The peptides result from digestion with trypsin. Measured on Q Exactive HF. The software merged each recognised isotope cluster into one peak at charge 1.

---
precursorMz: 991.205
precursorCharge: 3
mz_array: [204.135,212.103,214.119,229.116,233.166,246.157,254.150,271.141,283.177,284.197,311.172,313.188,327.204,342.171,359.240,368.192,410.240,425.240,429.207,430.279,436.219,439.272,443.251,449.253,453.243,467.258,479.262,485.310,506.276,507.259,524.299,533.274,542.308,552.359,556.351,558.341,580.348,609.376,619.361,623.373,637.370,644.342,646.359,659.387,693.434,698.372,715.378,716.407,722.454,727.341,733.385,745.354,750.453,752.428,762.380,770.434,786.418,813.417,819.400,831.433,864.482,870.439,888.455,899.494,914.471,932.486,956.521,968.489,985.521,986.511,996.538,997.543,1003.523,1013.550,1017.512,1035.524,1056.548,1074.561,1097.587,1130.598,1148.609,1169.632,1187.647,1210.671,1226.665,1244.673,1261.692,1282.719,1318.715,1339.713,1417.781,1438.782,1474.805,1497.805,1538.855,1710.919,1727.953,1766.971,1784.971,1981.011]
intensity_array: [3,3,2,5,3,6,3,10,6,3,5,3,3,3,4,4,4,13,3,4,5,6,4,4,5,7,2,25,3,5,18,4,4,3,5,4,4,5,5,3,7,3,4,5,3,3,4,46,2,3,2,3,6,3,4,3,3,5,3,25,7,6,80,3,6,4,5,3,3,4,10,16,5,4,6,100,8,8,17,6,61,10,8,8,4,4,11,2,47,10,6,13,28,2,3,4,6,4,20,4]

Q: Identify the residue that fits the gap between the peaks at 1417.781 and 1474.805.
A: Measured gap 57.024 versus residue mass 57.021: a match to glycine (G).

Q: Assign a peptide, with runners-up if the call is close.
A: GNVASIGYGLAAIGPGVGVGIIFGN[+0.9840]GTQALAR
Estimated confidence: very strong

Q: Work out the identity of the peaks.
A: 212.103 -> int GPG; 214.119 -> int NV; 246.157 -> y2; 254.150 -> int PGV; 271.141 -> b3; 284.197 -> int GII; 311.172 -> int GPGV; 313.188 -> int QAL; 327.204 -> int GVGI; 359.240 -> y3; 410.240 -> int PGVGV; 429.207 -> b5; 430.279 -> y4; 436.219 -> y9-NH3(2+); 558.341 -> y5; 659.387 -> y6; 716.407 -> y7; 745.354 -> b8-NH3; 762.380 -> b8; 813.417 -> y8-H2O; 819.400 -> b9; 831.433 -> y8; 864.482 -> y18(2+); 870.439 -> y9-H2O; 888.455 -> y9; 914.471 -> b10-H2O; 932.486 -> b10; 1003.523 -> b11; 1017.512 -> y10-H2O; 1035.524 -> y10; 1056.548 -> b12-H2O; 1074.561 -> b12; 1130.598 -> y11-H2O; 1148.609 -> y11; 1169.632 -> b13-H2O; 1187.647 -> b13; 1226.665 -> b14-H2O; 1244.673 -> b14; 1261.692 -> y12; 1318.715 -> y13; 1417.781 -> y14; 1474.805 -> y15; 1497.805 -> b17; 1710.919 -> b20; 1727.953 -> y18; 1766.971 -> y19-H2O; 1784.971 -> y19

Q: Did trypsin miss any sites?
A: Count: 0.